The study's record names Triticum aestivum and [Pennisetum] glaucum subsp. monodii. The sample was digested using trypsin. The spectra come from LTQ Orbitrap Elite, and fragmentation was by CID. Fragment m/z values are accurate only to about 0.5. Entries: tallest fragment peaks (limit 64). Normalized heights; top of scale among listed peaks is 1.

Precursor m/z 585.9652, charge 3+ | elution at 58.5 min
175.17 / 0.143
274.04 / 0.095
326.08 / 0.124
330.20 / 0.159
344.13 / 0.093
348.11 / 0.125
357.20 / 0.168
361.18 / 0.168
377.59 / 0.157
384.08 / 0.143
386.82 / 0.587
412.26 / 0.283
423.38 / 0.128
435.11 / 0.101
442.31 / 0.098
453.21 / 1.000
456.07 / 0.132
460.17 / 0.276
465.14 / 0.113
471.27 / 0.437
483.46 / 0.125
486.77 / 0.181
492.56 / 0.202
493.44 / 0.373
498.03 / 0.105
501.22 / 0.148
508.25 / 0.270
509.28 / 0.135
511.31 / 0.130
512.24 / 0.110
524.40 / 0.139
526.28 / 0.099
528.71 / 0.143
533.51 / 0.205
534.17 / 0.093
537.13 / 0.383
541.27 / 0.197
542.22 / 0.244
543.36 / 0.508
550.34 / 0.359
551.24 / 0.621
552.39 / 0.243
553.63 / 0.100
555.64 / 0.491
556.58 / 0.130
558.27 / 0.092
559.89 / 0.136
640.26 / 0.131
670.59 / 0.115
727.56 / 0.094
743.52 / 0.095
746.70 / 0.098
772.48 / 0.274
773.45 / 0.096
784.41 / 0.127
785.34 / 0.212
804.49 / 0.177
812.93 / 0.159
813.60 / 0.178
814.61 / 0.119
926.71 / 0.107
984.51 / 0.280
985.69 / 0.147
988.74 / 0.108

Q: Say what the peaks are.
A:
| m/z | ion |
|---|---|
| 175.17 | y1+ |
| 274.04 | y2+ |
| 460.17 | y4+ |
| 772.48 | y7+ |
| 386.82 | y7++ |
| 727.56 | y13++ |
| 784.41 | y14++ |
| 812.93 | y15++ |
| 984.51 | b9+ |
| 541.27 | b10++ |
| 773.45 | y7+ 13C |
| 985.69 | b9+ 13C |

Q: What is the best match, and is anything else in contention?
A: MGNIRPVTDPSQGEVR (confidence 0.99)